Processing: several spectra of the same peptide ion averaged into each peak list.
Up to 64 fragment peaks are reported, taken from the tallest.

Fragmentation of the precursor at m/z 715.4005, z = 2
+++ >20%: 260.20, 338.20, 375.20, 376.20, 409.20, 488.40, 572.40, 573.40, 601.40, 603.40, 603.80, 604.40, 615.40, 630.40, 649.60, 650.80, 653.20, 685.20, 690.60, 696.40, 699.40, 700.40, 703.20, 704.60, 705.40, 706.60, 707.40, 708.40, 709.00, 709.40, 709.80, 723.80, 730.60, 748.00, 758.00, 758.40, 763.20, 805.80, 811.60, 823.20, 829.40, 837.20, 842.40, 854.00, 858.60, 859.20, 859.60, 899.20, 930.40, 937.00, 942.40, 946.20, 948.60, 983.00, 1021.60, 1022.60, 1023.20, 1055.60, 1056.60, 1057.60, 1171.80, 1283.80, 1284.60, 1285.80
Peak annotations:
260.20: y2 +IK
375.20: y3 +D
488.40: y4 +L
601.40: y5 +L
730.60: y6 +E
858.60: y7 +Q
1021.60: y8 +Y
603.40: y10++ +LA
338.20: b3 +Q[Gln->pyro-Glu]IL
409.20: b4 +A
572.40: b5 +Y
700.40: b6 +Q
829.40: b7 +E
942.40: b8 +L
1055.60: b9 +L
1283.80: b11 +DI
573.40: b5 isotope
1022.60: y8 isotope
1056.60: b9 isotope
Ranked matches:
  Q[Gln->pyro-Glu]ILAYQELLDIK (99%)
Modifications: cyclisation to pyroglutamate on Q1; Elemental formula: C67H108N14O20; Theoretical neutral mass: 1428.7864 Da; Bonds covered: 10 of 11; Order not shown by the fragments: Q1-I2

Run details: The sample was taken from Danio rerio. The peptide ions were fragmented by CID. Low-resolution MS/MS; allow 0.5 m/z on fragment masses.